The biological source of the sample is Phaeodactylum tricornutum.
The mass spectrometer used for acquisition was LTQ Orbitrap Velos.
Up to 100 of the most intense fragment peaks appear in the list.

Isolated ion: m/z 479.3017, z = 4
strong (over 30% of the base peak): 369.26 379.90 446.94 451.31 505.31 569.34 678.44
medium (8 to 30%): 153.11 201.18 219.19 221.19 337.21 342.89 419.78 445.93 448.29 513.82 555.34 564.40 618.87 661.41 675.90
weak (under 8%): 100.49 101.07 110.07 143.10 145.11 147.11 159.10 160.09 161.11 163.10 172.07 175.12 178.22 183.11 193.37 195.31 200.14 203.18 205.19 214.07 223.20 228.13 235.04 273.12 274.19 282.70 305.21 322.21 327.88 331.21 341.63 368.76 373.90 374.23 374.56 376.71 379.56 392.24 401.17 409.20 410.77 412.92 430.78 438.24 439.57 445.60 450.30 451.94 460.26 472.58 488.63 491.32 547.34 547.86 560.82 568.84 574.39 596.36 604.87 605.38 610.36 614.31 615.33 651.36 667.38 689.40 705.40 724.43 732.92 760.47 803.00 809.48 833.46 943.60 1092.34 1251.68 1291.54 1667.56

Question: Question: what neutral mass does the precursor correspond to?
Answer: By the relation M = (m/z − 1.00728) × 4, M is 1913.178 Da.

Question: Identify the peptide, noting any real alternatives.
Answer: (+304.21)-K(+304.21)TGNQVNLK(+304.21)
Posterior probability: 99%

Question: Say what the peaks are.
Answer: y1 (451.31), y2 (564.40), y2(2+) (282.70), y3 (678.44), b1(2+) (369.26), b2(2+) (419.78), b3(2+) (448.29), b4(2+) (505.31), b5(2+) (569.34), b6(2+) (618.87), b7(2+) (675.90), y2-NH3(2+) (274.19), y3-NH3 (661.41), y3-NH3(2+) (331.21), b2-H2O(2+) (410.77), b5-NH3(2+) (560.82), b6-NH3(2+) (610.36), b7-NH3(2+) (667.38), internal GN (172.07), internal QV-CO (200.14), internal QV (228.13), internal TGN (273.12), internal TGNQ (401.17), immonium Q (101.07), cleaved tag (305.21)

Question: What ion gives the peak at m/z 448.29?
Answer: That peak, m/z 448.29, is b3(2+): the first 3 residues (KTG), charge 2+.

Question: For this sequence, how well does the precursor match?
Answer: With a calculated m/z of 479.3029, the error comes to -2.6 ppm.